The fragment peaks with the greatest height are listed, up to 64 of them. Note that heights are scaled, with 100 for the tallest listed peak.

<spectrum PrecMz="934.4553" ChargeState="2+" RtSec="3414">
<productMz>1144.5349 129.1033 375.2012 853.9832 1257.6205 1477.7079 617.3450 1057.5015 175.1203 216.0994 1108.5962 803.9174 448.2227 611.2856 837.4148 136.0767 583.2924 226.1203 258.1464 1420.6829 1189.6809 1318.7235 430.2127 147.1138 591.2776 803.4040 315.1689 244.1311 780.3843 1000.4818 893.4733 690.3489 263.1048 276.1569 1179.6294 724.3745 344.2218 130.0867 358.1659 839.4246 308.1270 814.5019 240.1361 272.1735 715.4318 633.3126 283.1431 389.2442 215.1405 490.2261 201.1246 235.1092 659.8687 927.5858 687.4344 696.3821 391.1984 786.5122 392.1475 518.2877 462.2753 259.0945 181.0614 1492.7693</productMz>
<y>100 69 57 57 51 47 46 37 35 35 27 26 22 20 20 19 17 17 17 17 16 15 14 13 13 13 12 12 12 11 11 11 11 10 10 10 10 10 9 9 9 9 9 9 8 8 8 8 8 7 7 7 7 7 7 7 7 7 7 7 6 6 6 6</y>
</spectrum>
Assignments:
- 136.0767: imm. Y
- 175.1203: y1
- 201.1246: IS internal
- 235.1092: a2
- 240.1361: ISG-18 internal
- 244.1311: DK internal
- 258.1464: ISG internal
- 263.1048: b2
- 308.1270: SGY internal
- 375.2012: y3
- 391.1984: b3
- 430.2127: b4-18
- 448.2227: b4
- 462.2753: KGYI internal
- 490.2261: y4
- 583.2924: a5
- 591.2776: y5
- 611.2856: b5
- 690.3489: y6
- 724.3745: b6
- 803.4040: y14^2
- 837.4148: y7
- 1000.4818: y8
- 1057.5015: y9
- 1144.5349: y10
- 1257.6205: y11
- 1420.6829: y12
- 1477.7079: y13
Possible peptides:
* FDKGYISGYFVTDAER, 99%
PTMs: none
Protein match: Chaperonin GroEL 2 (groEL2, A0QQU5)
Order taken from the database: F1-D2, A14-E15

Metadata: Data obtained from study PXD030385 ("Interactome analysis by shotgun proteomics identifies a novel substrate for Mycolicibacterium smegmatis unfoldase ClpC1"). The sample was taken from Mycolicibacterium smegmatis MC2 155. Conditions of this sample: strain: MC2155; treatment: anti-FLAG co-immunoprecipitation. Cleaved with trypsin. Data were collected on Q Exactive.